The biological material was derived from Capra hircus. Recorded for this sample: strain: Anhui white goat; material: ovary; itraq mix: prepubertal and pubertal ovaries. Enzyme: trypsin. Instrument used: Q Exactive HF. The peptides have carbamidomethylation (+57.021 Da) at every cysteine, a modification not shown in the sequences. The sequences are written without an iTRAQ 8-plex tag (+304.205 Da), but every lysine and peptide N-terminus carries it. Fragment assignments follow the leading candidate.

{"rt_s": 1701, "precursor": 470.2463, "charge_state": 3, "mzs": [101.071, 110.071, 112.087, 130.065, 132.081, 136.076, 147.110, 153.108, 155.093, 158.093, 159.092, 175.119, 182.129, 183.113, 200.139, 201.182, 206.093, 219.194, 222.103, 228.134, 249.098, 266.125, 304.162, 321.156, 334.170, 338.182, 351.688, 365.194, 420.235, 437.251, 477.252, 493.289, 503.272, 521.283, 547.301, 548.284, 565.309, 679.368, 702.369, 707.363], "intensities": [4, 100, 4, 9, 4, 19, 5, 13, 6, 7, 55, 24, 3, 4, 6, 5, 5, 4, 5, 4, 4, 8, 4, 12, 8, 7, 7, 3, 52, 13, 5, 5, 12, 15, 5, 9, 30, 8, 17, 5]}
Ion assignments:
101.071 → imm. Q
110.071 → imm. H
112.087 → imm. R-NH3
136.076 → imm. Y
158.093 → y1-NH3
159.092 → imm. W
175.119 → y1
200.139 → int QV-CO
228.134 → int QV
266.125 → int HQ
321.156 → y2-NH3
338.182 → y2
351.688 → y5²⁺
365.194 → int HQV
420.235 → b1
437.251 → y3
493.289 → a2
503.272 → b2-H2O
521.283 → b2
547.301 → y4-H2O
548.284 → y4-NH3
565.309 → y4
679.368 → a3
702.369 → y5
707.363 → b3
Putative IDs:
1) DTWHQVYR	almost certain
Modifications: only the fixed ones
Monoisotopic mass: 1407.7202 Da
Precursor mass error: -2.2 ppm
Explained intensity: 84%
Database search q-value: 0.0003
Order not fixed by the main ion series: none